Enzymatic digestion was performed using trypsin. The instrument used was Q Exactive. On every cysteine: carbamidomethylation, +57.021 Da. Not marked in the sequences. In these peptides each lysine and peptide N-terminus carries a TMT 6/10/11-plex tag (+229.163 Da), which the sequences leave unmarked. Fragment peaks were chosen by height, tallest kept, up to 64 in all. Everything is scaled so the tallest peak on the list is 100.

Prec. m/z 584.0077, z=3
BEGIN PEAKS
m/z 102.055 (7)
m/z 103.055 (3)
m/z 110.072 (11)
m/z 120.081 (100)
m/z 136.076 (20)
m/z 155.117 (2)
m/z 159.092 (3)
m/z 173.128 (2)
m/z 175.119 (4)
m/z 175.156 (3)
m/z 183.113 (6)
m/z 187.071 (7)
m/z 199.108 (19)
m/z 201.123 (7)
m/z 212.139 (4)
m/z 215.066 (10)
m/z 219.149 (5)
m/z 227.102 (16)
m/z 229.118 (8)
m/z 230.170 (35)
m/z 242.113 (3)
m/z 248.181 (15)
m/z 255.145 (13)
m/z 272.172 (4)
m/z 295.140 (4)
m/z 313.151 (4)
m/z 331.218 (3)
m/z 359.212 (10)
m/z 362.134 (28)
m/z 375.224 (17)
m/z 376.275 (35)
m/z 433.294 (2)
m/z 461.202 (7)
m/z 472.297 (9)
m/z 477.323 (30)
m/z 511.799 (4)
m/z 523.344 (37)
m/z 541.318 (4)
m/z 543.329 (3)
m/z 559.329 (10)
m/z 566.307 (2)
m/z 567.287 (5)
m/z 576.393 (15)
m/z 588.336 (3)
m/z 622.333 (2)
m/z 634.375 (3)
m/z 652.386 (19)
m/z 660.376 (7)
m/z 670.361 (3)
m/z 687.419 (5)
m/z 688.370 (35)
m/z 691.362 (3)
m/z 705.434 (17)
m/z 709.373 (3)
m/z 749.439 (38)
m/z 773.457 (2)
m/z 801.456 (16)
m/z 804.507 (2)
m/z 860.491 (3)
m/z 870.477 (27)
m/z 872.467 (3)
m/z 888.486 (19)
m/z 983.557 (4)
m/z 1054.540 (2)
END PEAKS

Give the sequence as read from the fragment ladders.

Charge 3+ and m/z 584.0077 put the neutral mass of the precursor at 1749.001 Da.

y ladder as read from the C-terminus, with water plus a proton (19.018) as the base:
y1 376.275: +357.257 = K(+229.16)
y2 523.344: +147.069 = F
y3 652.386: +129.042 = E
y4 749.439: +97.053 = P
Delta mass, final y ion to intact peptide (MH+): 1000.57 = residues not identified by this step

b ions: N-terminus first, starting mass one proton (1.007):
b1 359.212: +358.205 = E with the terminal +229.16
b2 472.297: +113.085 = L/I
b3 559.329: +87.032 = S
b4 688.370: +129.041 = E
b5 801.456: +113.086 = L/I
b6 888.486: +87.030 = S

Across the two ladders, b 888.486 to the complement of y 749.439: 113.09 = L/I

The peptide that matches is ELSELSLPEFK, with a calculated mass of 1748.997 Da. The ladders do not distinguish L from I.

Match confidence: 99%
Fragment matches:
* 102.055 = Imm-E
* 120.081 = Imm-F
* 173.128 = internal-LS-CO
* 183.113 = internal-LS-H2O
* 199.108 = internal-PE-CO
* 201.123 = internal-LS
* 227.102 = internal-PE
* 230.170 = whole tag
* 331.218 = a1
* 359.212 = b1
* 375.224 = y4^2
* 376.275 = y1
* 472.297 = b2
* 523.344 = y2
* 541.318 = b3-H2O
* 559.329 = b3
* 634.375 = y3-H2O
* 652.386 = y3
* 660.376 = a4
* 670.361 = b4-H2O
* 688.370 = b4
* 749.439 = y4
* 773.457 = a5
* 801.456 = b5
* 860.491 = a6
* 870.477 = b6-H2O
* 888.486 = b6
* 983.557 = b7-H2O